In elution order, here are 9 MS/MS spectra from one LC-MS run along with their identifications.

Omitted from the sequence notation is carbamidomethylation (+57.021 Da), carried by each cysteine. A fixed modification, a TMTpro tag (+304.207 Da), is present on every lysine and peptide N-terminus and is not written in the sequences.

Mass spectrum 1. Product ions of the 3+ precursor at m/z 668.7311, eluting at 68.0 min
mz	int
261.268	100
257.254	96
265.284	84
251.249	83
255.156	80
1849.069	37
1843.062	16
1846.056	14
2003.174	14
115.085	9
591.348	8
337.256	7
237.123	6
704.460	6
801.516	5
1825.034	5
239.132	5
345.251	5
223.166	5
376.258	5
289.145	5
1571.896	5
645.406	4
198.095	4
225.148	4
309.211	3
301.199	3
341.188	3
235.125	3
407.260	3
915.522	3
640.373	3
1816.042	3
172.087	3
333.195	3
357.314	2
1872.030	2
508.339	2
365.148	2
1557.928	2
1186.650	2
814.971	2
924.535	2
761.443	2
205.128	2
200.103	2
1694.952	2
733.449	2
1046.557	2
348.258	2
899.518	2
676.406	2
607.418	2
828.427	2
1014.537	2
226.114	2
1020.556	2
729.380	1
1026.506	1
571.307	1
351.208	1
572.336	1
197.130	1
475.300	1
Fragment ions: 508.339 (y2), 607.418 (y3), 704.460 (y4), 801.516 (y5), 1557.928 (y13), 814.971 (y14++), 376.258 (b1), 591.348 (b4), 761.443 (b6), 1186.650 (b10-NH3), 348.258 (a1), 733.449 (a6)
Peptide call: AAGSIGSAQRPPVGK (fairly confident)
Chemical formula: C75[13C]14H152N22[15N]4O25 | Share of listed intensity explained: 6% | Bond coverage: 8 of 14 | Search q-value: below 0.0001 | Stretches of unproven order: G3-S4, I5-G6, S7-R10, G14-K15

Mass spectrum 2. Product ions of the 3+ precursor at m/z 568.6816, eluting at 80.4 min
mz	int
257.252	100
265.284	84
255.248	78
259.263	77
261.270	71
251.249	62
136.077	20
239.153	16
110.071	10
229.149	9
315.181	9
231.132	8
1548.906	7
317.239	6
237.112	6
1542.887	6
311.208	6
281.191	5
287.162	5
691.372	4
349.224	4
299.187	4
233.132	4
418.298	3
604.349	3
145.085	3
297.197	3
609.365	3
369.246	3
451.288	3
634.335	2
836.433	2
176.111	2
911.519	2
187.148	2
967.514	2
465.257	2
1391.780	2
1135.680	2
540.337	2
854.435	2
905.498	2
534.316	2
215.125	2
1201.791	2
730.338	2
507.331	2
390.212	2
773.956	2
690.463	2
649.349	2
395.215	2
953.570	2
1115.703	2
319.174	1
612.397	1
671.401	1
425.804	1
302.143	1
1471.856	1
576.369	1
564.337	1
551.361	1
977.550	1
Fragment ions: 319.174 (y3), 390.212 (y4), 604.349 (y6), 691.372 (y7), 854.435 (y8), 967.514 (y9), 425.804 (b2++), 507.331 (b3++), 302.143 (y3-NH3), 836.433 (y8-H2O), 136.077 (immonium Y)
Peptide call: KIYSTLAGSR (fairly confident)
Chemical formula: C64[13C]14H132N16[15N]4O21 | Share of listed intensity explained: 6% | Bond coverage: 6 of 9 | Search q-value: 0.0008 | Stretches of unproven order: T5-L6, G8-R10

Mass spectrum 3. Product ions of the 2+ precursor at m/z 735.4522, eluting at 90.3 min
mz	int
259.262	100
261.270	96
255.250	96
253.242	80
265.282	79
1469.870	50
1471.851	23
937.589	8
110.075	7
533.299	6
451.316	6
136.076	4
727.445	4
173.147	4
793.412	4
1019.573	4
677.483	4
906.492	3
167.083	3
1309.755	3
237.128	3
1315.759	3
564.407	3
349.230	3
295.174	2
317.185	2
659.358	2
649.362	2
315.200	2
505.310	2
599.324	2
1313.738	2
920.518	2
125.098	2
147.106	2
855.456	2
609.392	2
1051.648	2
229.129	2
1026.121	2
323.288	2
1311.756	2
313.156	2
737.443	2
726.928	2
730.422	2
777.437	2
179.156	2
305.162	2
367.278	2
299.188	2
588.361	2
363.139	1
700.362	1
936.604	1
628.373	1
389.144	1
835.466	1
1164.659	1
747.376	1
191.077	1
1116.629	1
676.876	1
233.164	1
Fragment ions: 451.316 (y1), 564.407 (y2), 677.483 (y3), 937.589 (y5), 1051.648 (y6), 533.299 (b2), 793.412 (b4), 906.492 (b5), 1019.573 (b6), 505.310 (a2), 726.928 (prec-NH3++), 136.076 (immonium Y)
Peptide call: NNPYLIK (fairly confident)
Chemical formula: C56[13C]14H114N12[15N]4O17 | Share of listed intensity explained: 7% | Bond coverage: 5 of 6 | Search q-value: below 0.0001 | Stretches of unproven order: P3-Y4

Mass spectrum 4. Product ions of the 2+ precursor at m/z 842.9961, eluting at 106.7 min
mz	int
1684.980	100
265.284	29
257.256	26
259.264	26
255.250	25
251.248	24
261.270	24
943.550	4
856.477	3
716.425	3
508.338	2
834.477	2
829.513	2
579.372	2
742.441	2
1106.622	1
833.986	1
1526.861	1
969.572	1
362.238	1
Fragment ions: 508.338 (y2), 579.372 (y3), 742.441 (y4), 856.477 (y5), 969.572 (y6), 362.238 (b1), 716.425 (b5), 829.513 (b6), 943.550 (b7), 1106.622 (b8), 833.986 (prec-H2O++), 834.477 (prec-NH3++), 1684.980 (prec)
Peptide call: GPSGLLNYAGK (fairly confident)
Chemical formula: C64[13C]14H127N15[15N]4O21 | Share of listed intensity explained: 44% | Bond coverage: 6 of 10 | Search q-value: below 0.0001 | Stretches of unproven order: P2-L5, G10-K11

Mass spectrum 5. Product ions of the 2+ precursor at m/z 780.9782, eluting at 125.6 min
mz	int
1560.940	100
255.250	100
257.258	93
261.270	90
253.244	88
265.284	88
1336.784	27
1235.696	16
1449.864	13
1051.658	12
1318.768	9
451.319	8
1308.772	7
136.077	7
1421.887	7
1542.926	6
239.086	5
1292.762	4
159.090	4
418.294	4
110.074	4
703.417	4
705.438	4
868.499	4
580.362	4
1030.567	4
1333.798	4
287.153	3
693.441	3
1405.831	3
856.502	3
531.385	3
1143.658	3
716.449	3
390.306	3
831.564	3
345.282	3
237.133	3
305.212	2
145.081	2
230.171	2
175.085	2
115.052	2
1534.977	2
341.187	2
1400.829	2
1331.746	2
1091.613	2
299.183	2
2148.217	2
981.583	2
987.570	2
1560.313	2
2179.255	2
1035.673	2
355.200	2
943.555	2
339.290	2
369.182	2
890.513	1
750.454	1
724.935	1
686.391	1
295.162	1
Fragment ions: 451.319 (y1), 580.362 (y2), 693.441 (y3), 856.502 (y4), 943.555 (y5), 1030.567 (y6), 1143.658 (y7), 418.294 (b1), 531.385 (b2), 705.438 (b4), 868.499 (b5), 981.583 (b6), 390.306 (a1), 1560.940 (prec), 136.077 (immonium Y), 305.212 (whole tag)
Peptide call: LLSSYLEK (fairly confident)
Chemical formula: C60[13C]14H123N11[15N]4O20 | Share of listed intensity explained: 20% | Bond coverage: 7 of 7 | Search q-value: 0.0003 | Stretches of unproven order: none

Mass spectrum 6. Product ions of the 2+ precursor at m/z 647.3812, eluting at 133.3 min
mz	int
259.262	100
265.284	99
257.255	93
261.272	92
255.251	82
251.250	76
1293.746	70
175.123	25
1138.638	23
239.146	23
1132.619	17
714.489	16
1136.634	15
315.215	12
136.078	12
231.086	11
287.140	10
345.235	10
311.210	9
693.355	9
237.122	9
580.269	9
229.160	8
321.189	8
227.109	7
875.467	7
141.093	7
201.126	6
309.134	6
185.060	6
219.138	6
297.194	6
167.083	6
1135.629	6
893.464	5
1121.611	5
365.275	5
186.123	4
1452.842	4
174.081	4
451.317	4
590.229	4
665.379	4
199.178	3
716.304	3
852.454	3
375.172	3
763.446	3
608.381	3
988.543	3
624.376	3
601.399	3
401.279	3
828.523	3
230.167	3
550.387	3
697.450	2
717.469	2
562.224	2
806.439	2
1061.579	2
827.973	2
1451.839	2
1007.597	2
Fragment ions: 601.399 (y5), 714.489 (y6), 580.269 (b2), 693.355 (b3), 806.439 (b4), 893.464 (b5), 697.450 (y6-NH3), 875.467 (b5-H2O), 988.543 (b6-H2O), 1293.746 (prec)
Peptide call: CDILSILR (fairly confident)
Chemical formula: C50[13C]7H101N13[15N]2O16S | Share of listed intensity explained: 13% | Bond coverage: 4 of 7 | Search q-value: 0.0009 | Stretches of unproven order: C1-D2, I6-R8

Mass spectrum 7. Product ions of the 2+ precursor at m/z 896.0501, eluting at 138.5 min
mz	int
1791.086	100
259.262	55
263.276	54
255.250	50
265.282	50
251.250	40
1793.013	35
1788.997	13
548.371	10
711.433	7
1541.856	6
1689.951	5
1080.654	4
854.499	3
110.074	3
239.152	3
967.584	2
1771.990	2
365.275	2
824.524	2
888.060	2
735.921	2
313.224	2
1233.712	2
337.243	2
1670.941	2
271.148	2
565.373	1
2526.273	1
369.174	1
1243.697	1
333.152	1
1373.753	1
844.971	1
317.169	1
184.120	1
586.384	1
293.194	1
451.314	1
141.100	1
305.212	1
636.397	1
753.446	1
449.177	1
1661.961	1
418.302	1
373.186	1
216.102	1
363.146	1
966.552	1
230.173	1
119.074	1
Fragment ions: 451.314 (y1), 548.371 (y2), 711.433 (y3), 824.524 (y4), 565.373 (b2), 753.446 (b4), 854.499 (b5), 967.584 (b6), 1080.654 (b7), 1791.086 (prec), 305.212 (whole tag)
Peptide call: FLSTTIIYPK (fairly confident)
Chemical formula: C74[13C]14H141N13[15N]4O21 | Share of listed intensity explained: 27% | Bond coverage: 7 of 9 | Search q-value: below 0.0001 | Stretches of unproven order: F1-L2, S3-T4

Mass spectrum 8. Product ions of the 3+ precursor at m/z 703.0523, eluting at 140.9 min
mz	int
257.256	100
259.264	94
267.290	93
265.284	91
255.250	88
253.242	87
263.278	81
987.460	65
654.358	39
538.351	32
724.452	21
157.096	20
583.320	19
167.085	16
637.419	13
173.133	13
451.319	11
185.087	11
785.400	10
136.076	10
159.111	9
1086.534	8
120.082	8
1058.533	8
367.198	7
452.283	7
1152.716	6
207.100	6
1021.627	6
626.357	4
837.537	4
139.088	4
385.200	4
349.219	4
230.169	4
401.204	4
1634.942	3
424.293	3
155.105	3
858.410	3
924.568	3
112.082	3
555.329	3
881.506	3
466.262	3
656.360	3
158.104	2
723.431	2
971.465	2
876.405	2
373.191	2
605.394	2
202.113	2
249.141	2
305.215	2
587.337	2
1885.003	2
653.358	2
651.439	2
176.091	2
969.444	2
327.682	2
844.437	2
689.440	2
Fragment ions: 451.319 (y1), 538.351 (y2), 637.419 (y3), 724.452 (y4), 837.537 (y5), 924.568 (y6), 1021.627 (y7), 452.283 (b1), 583.320 (b2), 654.358 (b3), 785.400 (b4), 987.460 (b6), 1086.534 (b7), 653.358 (y10-NH3++), 969.444 (b6-H2O), 555.329 (a2), 1058.533 (a7), 120.082 (immonium F), 305.215 (whole tag)
Peptide call: FMAMSDVPSLSVSK (confident)
Chemical formula: C81[13C]14H157N17[15N]4O27S2 | Share of listed intensity explained: 24% | Bond coverage: 12 of 13 | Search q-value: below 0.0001 | Stretches of unproven order: S5-D6

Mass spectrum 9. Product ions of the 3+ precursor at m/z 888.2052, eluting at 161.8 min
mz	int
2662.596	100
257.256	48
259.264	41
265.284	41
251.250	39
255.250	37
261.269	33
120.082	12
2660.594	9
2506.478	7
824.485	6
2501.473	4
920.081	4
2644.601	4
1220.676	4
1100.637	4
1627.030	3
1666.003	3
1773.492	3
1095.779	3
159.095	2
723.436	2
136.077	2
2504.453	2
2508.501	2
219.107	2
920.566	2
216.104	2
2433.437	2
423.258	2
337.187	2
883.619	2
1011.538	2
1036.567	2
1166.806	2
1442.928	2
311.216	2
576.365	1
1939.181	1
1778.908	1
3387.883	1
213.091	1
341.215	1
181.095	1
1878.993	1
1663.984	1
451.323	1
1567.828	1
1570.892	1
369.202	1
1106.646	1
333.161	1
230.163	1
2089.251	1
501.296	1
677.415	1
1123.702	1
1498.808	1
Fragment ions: 451.323 (y1), 883.619 (y2), 1095.779 (y4), 1166.806 (y5), 1442.928 (y7), 1627.030 (y9), 920.081 (y11++), 576.365 (b3), 723.436 (b4), 824.485 (b5), 1036.567 (b7), 1220.676 (b9), 1567.828 (b12), 1106.646 (b15++), 2662.596 (prec), 120.082 (immonium F)
Peptide call: TGLFTPDLAFEAIVKK (fairly confident)
Chemical formula: C107[13C]21H207N21[15N]6O32 | Share of listed intensity explained: 32% | Bond coverage: 9 of 15 | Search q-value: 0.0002 | Stretches of unproven order: T1-L3, P6-D7, L8-A9, F10-E11, I13-V14

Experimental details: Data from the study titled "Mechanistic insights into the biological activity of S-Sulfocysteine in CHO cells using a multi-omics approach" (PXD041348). Sample: Cricetulus griseus. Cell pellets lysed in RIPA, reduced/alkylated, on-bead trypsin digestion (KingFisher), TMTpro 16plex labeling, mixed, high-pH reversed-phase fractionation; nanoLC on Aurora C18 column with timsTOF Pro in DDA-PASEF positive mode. Conditions of this sample: run type: fraction series; strain: CHO-K1 GS; material: cells; extract: tryptic peptides, high pH reversed-phase fraction; fraction: fraction 4. Protease for the digest: trypsin. Recorded on timsTOF Pro.